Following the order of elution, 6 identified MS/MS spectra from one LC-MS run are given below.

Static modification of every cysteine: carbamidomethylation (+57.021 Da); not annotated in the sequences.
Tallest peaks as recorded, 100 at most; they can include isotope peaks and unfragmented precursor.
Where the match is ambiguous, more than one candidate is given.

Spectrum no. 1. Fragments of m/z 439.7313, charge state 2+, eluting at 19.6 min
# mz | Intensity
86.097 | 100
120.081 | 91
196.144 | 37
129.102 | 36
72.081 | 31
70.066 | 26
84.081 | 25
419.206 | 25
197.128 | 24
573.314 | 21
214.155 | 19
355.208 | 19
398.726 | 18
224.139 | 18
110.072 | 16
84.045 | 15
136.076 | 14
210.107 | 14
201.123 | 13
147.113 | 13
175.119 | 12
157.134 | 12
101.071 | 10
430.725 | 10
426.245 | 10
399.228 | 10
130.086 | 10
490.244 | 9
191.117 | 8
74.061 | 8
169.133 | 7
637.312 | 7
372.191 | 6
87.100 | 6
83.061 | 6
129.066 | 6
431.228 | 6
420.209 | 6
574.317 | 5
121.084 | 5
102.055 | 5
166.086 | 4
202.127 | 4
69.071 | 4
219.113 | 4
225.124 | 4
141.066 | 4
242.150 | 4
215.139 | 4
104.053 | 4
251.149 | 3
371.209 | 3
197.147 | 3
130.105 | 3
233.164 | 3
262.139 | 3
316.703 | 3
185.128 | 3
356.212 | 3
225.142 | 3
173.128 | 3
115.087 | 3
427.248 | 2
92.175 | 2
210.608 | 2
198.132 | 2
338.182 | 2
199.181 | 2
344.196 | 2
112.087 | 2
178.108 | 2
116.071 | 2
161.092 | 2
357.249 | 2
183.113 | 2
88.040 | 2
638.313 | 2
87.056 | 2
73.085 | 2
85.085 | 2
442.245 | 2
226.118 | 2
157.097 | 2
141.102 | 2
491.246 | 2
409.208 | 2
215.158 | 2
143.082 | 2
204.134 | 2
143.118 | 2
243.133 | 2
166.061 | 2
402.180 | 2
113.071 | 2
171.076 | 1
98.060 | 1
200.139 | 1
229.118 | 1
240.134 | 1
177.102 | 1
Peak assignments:
  70.066 Imm-P
  84.045 Imm-Q-NH3
  86.097 Imm-L/I
  87.100 Imm-L/I 13C
  101.071 a1
  104.053 Imm-M
  112.087 Imm-R-NH3
  120.081 Imm-F
  121.084 Imm-F 13C
  175.119 y1
  191.117 int(FA-CO)
  214.155 a2
  215.158 a2 13C
  219.113 int(FA)
  224.139 b2-H2O
  225.124 b2-NH3
  225.142 b2-H2O 13C
  242.150 b2
  355.208 y3-CH4SO
  356.212 y3-CH4SO 13C
  371.209 b3-H2O
  372.191 b3-NH3
  402.180 y3-NH3
  419.206 y3
  420.209 y3 13C
  426.245 y4-CH4SO
  427.248 y4-CH4SO 13C
  430.725 p-H2O^2
  431.228 p-H2O^2 13C
  442.245 b4-H2O
  490.244 y4
  491.246 y4 13C
  573.314 y5-CH4SO
  574.317 y5-CH4SO 13C
  637.312 y5
  638.313 y5 13C
Hits:
1) QLFAPM[Oxidation]R - confident, 99%

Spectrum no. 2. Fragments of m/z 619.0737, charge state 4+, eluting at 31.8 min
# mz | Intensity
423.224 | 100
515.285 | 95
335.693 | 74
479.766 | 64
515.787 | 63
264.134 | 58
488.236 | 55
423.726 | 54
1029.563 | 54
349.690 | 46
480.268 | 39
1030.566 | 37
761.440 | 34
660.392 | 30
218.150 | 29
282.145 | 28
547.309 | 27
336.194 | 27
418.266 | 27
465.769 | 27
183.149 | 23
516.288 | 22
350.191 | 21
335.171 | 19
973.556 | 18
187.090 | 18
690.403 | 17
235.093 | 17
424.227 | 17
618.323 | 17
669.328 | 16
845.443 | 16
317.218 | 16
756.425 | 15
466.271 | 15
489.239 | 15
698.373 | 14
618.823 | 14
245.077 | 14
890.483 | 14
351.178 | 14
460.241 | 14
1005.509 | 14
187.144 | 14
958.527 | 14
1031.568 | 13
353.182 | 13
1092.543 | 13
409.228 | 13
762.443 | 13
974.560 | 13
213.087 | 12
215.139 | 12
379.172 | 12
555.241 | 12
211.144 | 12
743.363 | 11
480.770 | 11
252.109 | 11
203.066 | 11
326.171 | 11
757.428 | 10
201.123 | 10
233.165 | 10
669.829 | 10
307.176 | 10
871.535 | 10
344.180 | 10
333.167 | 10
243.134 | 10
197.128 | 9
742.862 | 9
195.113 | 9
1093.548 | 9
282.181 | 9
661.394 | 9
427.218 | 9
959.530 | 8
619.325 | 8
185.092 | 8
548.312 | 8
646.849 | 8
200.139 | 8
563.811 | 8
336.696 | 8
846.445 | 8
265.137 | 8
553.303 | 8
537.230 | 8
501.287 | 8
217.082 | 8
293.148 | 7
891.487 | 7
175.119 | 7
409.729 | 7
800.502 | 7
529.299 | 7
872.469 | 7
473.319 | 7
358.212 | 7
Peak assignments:
  183.149 int(PI-CO)
  185.092 int(PS)
  187.144 int(TL-CO)
  195.113 int(PP)
  197.128 int(TL-H2O)
  200.139 y2-H2O
  201.123 y2-NH3
  203.066 int(SD)
  211.144 int(PI)
  215.139 int(TL)
  217.082 int(DE-CO)
  218.150 y2
  243.134 int(LE)
  245.077 int(DE)
  252.109 b2
  264.134 int(PPS-H2O)
  265.137 int(PPS-H2O) 13C
  282.145 int(PPS)
  282.181 int(IAP)
  293.148 b5^2
  317.218 y3
  326.171 int(ETL-H2O)
  333.167 b3-H2O
  344.180 int(ETL)
  349.690 b6^2
  350.191 b6^2 13C
  351.178 b3
  353.182 int(APPS)
  358.212 int(PIF)
  418.266 y4
  423.224 b7^2
  423.726 b7^2 13C
  424.227 b7^2 13C2
  460.241 a4
  479.766 b8^2
  480.268 b8^2 13C
  480.770 b8^2 13C2
  488.236 b4
  489.239 b4 13C
  515.285 b9^2
  515.787 b9^2 13C
  516.288 b9^2 13C2
  529.299 y5-H2O
  547.309 y5
  548.312 y5 13C
  555.241 int(PPSASD)
  563.811 b10^2
  646.849 b12-H2O^2
  660.392 y6
  661.394 y6 13C
  698.373 b6
  761.440 y7
  762.443 y7 13C
  845.443 b7
  846.445 b7 13C
  872.469 y8-H2O
  890.483 y8
  891.487 y8 13C
  958.527 b8
  959.530 b8 13C
  1005.509 y9
  1029.563 b9
  1030.566 b9 13C
  1031.568 b9 13C2
  1092.543 y10
  1093.548 y10 13C
Hits:
1) HNVHPIFIAPPSASDETLETVAK - confident, 99%

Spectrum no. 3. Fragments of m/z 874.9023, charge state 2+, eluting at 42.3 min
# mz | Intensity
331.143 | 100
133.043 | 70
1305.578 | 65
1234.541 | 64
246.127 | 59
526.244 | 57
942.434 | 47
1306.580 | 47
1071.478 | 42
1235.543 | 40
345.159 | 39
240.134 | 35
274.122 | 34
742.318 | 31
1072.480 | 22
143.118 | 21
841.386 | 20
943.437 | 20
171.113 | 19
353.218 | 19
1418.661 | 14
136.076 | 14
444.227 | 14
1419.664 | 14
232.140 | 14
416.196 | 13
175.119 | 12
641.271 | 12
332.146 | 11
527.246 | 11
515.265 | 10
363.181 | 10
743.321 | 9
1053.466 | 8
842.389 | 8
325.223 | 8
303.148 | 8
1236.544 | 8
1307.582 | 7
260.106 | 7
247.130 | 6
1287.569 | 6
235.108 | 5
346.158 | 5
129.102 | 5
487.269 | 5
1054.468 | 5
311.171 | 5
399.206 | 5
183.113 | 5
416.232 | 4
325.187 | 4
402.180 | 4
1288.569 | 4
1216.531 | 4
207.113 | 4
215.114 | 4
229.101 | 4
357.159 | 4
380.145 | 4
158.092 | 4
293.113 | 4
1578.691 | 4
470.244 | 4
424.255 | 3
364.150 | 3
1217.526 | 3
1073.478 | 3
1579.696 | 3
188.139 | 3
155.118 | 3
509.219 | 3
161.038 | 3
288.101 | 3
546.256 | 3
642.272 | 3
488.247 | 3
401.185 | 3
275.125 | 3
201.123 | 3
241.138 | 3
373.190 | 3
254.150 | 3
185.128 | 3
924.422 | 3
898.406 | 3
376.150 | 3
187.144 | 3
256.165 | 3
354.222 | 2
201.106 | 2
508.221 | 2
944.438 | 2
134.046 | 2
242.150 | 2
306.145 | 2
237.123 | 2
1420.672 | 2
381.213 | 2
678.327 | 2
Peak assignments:
  133.043 Imm-C(cam)
  134.046 Imm-C(cam) 13C
  136.076 Imm-Y
  143.118 a2
  158.092 y1-NH3
  171.113 b2
  175.119 y1
  183.113 int(TV-H2O)
  185.128 int(IA)
  201.123 int(TV)
  207.113 int(AY-CO)
  215.114 y2-NH3
  232.140 y2
  235.108 int(AY)
  246.127 int(CI-CO)
  247.130 int(CI-CO) 13C
  260.106 int(VC)
  274.122 int(CI)
  275.125 int(CI) 13C
  293.113 int(YE)
  303.148 a3
  331.143 b3
  332.146 b3 13C
  345.159 int(CIA)
  346.158 y3-NH3
  363.181 y3
  364.150 int(AYE)
  373.190 int(VCI)
  380.145 int(TDY)
  416.232 a4
  444.227 b4
  487.269 a5
  508.221 int(CIAY)
  509.219 y4-NH3
  515.265 b5
  526.244 y4
  527.246 y4 13C
  641.271 y5
  642.272 y5 13C
  678.327 b6
  742.318 y6
  743.321 y6 13C
  841.386 y7
  842.389 y7 13C
  924.422 y8-H2O
  942.434 y8
  943.437 y8 13C
  944.438 y8 13C2
  1053.466 y9-H2O
  1054.468 y9-H2O 13C
  1071.478 y9
  1072.480 y9 13C
  1073.478 y9 13C2
  1216.531 y10-H2O
  1217.526 y10-H2O 13C
  1234.541 y10
  1235.543 y10 13C
  1236.544 y10 13C2
  1287.569 y11-H2O
  1288.569 y11-H2O 13C
  1305.578 y11
  1306.580 y11 13C
  1307.582 y11 13C2
  1418.661 y12
  1419.664 y12 13C
  1420.672 y12 13C2
  1578.691 y13
  1579.696 y13 13C
Hits:
1) AVCIAYETVTDYMGR - confident, 99%

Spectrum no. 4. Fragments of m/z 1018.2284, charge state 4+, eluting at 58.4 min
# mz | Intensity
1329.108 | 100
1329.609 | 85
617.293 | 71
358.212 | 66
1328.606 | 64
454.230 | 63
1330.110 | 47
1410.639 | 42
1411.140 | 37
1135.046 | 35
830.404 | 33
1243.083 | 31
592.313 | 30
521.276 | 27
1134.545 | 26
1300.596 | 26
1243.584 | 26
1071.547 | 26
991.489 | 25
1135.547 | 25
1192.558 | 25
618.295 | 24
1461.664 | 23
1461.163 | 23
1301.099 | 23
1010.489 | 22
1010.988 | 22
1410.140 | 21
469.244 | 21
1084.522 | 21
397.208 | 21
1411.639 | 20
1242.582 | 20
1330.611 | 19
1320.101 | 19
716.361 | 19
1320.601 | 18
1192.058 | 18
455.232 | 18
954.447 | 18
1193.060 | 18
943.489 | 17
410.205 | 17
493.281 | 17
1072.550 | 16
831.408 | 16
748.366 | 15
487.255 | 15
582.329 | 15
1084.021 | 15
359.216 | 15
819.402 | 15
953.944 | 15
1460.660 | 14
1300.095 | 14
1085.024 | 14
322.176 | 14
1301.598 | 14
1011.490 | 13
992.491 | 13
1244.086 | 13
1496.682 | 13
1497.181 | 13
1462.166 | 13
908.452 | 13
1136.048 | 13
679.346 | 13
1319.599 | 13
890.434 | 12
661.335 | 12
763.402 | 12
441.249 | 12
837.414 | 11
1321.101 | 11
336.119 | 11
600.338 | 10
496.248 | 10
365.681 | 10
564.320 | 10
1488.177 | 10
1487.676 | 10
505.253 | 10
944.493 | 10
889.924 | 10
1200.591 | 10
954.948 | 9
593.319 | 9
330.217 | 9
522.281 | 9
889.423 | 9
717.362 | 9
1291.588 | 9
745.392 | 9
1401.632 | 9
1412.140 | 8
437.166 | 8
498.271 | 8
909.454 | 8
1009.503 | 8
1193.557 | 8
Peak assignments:
  322.176 b3-H2O
  336.119 int(YGD)
  358.212 int(IPF)
  359.216 int(IPF) 13C
  397.208 y3
  437.166 int(TYGD)
  454.230 y4
  455.232 y4 13C
  469.244 b4-H2O
  487.255 b4
  521.276 int(PFLY)
  522.281 int(PFLY) 13C
  582.329 b5-H2O
  592.313 int(PFLYA)
  593.319 int(PFLYA) 13C
  600.338 b5
  617.293 y5
  618.295 y5 13C
  679.346 int(PFLYAS)
  716.361 y6
  717.362 y6 13C
  745.392 b6-H2O
  763.402 b6
  830.404 y7
  831.408 y7 13C
  889.423 y15^2
  889.924 y15^2 13C
  890.434 y15^2 13C2
  943.489 y8
  944.493 y8 13C
  953.944 y16^2
  954.447 y16^2 13C
  954.948 y16^2 13C2
  1010.489 y17^2
  1010.988 y17^2 13C
  1011.490 y17^2 13C2
  1071.547 y10
  1072.550 y10 13C
  1084.021 y18^2
  1084.522 y18^2 13C
  1085.024 y18^2 13C2
  1134.545 y19^2
  1135.046 y19^2 13C
  1135.547 y19^2 13C2
  1136.048 y19^2 13C3
  1192.058 y20^2
  1192.558 y20^2 13C
  1193.060 y20^2 13C2
  1193.557 y20^2 13C3
  1200.591 y11
  1242.582 y21^2
  1243.083 y21^2 13C
  1243.584 y21^2 13C2
  1244.086 y21^2 13C3
  1291.588 y22-NH3^2
  1300.095 y22^2
  1300.596 y22^2 13C
  1301.099 y22^2 13C2
  1301.598 y22^2 13C3
  1319.599 y23-H2O^2
  1320.101 y23-H2O^2 13C
  1320.601 y23-H2O^2 13C2
  1321.101 y23-H2O^2 13C3
  1328.606 y23^2
  1329.108 y23^2 13C
  1329.609 y23^2 13C2
  1330.110 y23^2 13C3
  1401.632 y24-NH3^2
  1410.140 y24^2
  1410.639 y24^2 13C
  1411.140 y24^2 13C2
  1411.639 y24^2 13C3
  1460.660 y25^2
  1461.163 y25^2 13C
  1461.664 y25^2 13C2
  1462.166 y25^2 13C3
Hits:
1) EIPFLYASSAATYGDTDTFIEEREYEGALNVYGYSK - confident, 99%

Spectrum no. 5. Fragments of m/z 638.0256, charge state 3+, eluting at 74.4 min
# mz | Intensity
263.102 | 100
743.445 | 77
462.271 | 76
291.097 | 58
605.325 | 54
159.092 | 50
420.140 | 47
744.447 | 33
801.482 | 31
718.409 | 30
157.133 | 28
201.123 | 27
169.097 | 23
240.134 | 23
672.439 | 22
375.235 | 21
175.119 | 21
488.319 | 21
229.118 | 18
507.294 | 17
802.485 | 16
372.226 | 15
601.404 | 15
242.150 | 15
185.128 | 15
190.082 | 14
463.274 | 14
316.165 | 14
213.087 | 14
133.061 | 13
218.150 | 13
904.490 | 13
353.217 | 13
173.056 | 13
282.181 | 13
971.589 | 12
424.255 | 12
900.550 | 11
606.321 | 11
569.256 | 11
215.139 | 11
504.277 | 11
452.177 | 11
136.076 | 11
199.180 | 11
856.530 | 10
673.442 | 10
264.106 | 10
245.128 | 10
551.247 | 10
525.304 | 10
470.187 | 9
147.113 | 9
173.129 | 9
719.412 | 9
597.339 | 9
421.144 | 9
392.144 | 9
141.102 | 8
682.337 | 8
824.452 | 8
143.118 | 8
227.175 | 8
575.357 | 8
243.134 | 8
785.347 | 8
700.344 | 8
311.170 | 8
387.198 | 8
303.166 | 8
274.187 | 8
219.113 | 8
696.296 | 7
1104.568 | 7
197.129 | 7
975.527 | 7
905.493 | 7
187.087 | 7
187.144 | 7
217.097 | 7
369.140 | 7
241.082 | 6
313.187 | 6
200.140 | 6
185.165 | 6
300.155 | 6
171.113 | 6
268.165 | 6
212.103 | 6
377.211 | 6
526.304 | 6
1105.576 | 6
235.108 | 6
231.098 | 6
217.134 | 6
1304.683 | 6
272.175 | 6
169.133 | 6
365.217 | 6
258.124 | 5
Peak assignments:
  157.133 a2
  159.092 Imm-W
  185.128 b2
  201.123 y2-H2O
  240.134 int(PAA)
  282.181 b3
  300.155 int(VEA)
  303.166 y5^2
  353.217 b4
  375.235 y3
  387.198 int(TER)
  424.255 b5
  504.277 y4
  525.304 int(PAALAT)
  526.304 int(PAALAT) 13C
  605.325 y5
  718.409 y6
  719.412 y6 13C
  904.490 y7
  905.493 y7 13C
  975.527 y8
  1104.568 y9
  1105.576 y9 13C
  1304.683 y11
Hits:
1) ALPAALATVEAWLTERLS - confident, 99%
Likely co-fragmented peptide: EEQTVILQAVEALITVR/3 at m/z 638.03, with y1 175.119, y2 274.187, y4 488.319, y5 601.404, y6 672.439, y7 801.482, y8 900.550, y9 971.589

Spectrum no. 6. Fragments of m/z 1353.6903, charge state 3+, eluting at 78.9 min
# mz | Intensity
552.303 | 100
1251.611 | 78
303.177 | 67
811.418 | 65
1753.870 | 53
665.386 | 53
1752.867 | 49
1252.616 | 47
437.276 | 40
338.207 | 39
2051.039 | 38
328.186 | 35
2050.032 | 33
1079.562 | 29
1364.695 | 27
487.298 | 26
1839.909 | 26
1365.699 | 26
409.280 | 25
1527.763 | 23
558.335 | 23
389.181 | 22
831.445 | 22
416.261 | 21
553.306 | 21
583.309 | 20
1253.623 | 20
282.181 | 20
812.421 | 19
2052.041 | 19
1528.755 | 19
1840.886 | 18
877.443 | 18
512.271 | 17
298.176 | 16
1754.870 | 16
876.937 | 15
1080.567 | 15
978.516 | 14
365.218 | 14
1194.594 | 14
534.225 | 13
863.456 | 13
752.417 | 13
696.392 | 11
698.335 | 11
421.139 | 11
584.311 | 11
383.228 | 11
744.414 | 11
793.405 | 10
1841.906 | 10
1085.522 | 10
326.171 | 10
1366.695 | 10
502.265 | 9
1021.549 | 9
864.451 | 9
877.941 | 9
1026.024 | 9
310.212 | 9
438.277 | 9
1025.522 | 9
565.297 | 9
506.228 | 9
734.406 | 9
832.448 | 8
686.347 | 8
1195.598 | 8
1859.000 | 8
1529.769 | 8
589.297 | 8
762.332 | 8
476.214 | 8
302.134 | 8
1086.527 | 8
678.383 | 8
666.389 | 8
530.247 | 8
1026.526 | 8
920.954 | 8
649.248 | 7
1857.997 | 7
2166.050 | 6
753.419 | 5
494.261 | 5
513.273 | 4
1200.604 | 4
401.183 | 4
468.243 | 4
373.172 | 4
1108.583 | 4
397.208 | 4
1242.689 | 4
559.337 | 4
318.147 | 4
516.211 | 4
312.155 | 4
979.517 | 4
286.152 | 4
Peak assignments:
  282.181 int(PLA)
  286.152 y3-NH3
  298.176 int(PIS)
  302.134 int(ATE)
  303.177 y3
  326.171 int(LDP)
  328.186 int(LVD)
  338.207 b3-NH3
  373.172 int(ATEA)
  383.228 int(PLAT)
  389.181 int(PQY)
  397.208 int(ALDP)
  416.261 y4
  437.276 b4-NH3
  438.277 b4-NH3 13C
  476.214 int(SPQY)
  487.298 y5
  502.265 int(PQYI)
  512.271 int(PLATE)
  513.273 int(PLATE) 13C
  552.303 b5-NH3
  553.306 b5-NH3 13C
  558.335 y6
  559.337 y6 13C
  583.309 int(PLATEA)
  584.311 int(PLATEA) 13C
  665.386 b6-NH3
  666.389 b6-NH3 13C
  686.347 int(PISPQY)
  744.414 y7
  752.417 b7-NH3
  753.419 b7-NH3 13C
  831.445 y8
  832.448 y8 13C
  876.937 y16^2
  877.443 y16^2 13C
  877.941 y16^2 13C2
  978.516 y9
  979.517 y9 13C
  1025.522 y19^2
  1026.024 y19^2 13C
  1026.526 y19^2 13C2
  1079.562 y10
  1080.567 y10 13C
  1194.594 y11
  1195.598 y11 13C
  1251.611 y12
  1252.616 y12 13C
  1253.623 y12 13C2
  1364.695 y13
  1365.699 y13 13C
  1366.695 y13 13C2
  1527.763 y14
  1528.755 y14 13C
  1529.769 y14 13C2
  1752.867 y16
  1753.870 y16 13C
  1754.870 y16 13C2
  1839.909 y17
  2050.032 y19
  2051.039 y19 13C
  2052.041 y19 13C2
Hits:
1) QLLVDLSEMGIPLATEALDPISPQYIGDTFSWAAIGAR - probable, 90%

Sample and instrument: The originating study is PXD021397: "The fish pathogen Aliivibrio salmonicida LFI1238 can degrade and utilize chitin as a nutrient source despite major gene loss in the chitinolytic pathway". Taxon: Aliivibrio salmonicida LFI1238. The sample: strain: LFI1238; medium: minimal medium with 1% beta-chitin as sole carbon source; time: mid-exponential phase. Enzyme used for proteolysis: trypsin. Measured on Q Exactive (HCD).